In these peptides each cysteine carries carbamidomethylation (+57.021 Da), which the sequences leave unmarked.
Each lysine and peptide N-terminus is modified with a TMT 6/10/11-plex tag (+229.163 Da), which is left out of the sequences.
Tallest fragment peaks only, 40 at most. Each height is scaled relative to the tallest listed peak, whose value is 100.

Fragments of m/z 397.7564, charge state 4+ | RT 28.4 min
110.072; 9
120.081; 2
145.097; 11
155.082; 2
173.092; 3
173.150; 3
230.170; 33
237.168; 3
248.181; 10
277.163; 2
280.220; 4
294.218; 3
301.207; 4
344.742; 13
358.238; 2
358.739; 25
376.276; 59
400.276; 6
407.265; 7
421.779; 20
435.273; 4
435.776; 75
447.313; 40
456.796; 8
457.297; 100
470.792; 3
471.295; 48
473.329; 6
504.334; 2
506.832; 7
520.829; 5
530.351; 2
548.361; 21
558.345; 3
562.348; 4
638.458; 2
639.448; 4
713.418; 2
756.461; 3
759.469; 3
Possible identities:
1. KEPGAVTAK (confident)
Elemental formula: C63[13C]12H129N14[15N]3O19 | Precursor mass error: +0.0 ppm | Intensity explained: 60% | Backbone bonds with an ion: 8 of 8 | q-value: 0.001 | Organism: Plasmodium falciparum | Order not shown by the fragments: none
Ions assigned: 145.097 (internal TA-CO); 155.082 (internal PG); 173.092 (internal TA); 230.170 (tag ion); 294.218 (b1++); 358.739 (b2++); 376.276 (y1); 407.265 (b3++); 435.776 (b4++); 447.313 (y2); 471.295 (b5++); 520.829 (b6++); 530.351 (y3-H2O); 548.361 (y3); 562.348 (b7-H2O++)

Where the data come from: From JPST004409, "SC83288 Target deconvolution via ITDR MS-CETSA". Organism(s): Plasmodium falciparum. Target deconvolution of the antimalarial compound SC83288 in live Plasmodium falciparum using isothermal dose-response mass spectrometry cellular thermal shift assay (ITDR-MS-CETSA). Cells were treated with a 10-point drug concentration range plus DMSO, heated at one of four temperatures (37, 50, 55, 60 °C), and the dose series was multiplexed by TMT labelling and split into 20 high-pH fractions per temperature. Conditions of this sample: run type: fraction series; material: live cells; treatment: SC83288 dose series and vehicle (DMSO); thermal challenge temperature: 37 °C; TMT channels: 10-point SC83288 concentration range and DMSO; fraction: 8. Proteolysis was carried out with trypsin. Acquired on Q Exactive with HCD.